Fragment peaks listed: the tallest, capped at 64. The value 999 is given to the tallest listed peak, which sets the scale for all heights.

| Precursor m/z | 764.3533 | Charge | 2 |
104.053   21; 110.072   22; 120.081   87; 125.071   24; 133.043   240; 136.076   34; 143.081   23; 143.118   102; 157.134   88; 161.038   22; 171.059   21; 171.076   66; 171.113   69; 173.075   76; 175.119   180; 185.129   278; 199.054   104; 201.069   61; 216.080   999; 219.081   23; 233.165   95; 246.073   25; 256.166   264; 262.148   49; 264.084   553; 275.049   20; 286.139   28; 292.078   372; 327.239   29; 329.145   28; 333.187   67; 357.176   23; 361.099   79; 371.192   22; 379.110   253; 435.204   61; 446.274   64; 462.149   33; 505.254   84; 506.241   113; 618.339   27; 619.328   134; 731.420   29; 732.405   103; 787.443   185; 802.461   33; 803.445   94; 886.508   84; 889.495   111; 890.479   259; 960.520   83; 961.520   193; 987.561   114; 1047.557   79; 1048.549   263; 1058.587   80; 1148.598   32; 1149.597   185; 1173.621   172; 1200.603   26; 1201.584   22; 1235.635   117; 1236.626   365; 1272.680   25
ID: unidentified
Measured neutral mass: 1526.692 Da

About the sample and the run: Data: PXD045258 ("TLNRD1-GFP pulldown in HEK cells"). The material is from Homo sapiens. Sample conditions: strain: HEK293T; material: cell lysate; genotype: transient expression of GFP-TLNRD1; treatment: GFP-TLNRD1 bait; medium: DMEM with 10% fetal bovine serum; extract: GFP-Trap pulldown. Cleaved with trypsin. Fragmentation was carried out by HCD, with Orbitrap Fusion Lumos as the instrument.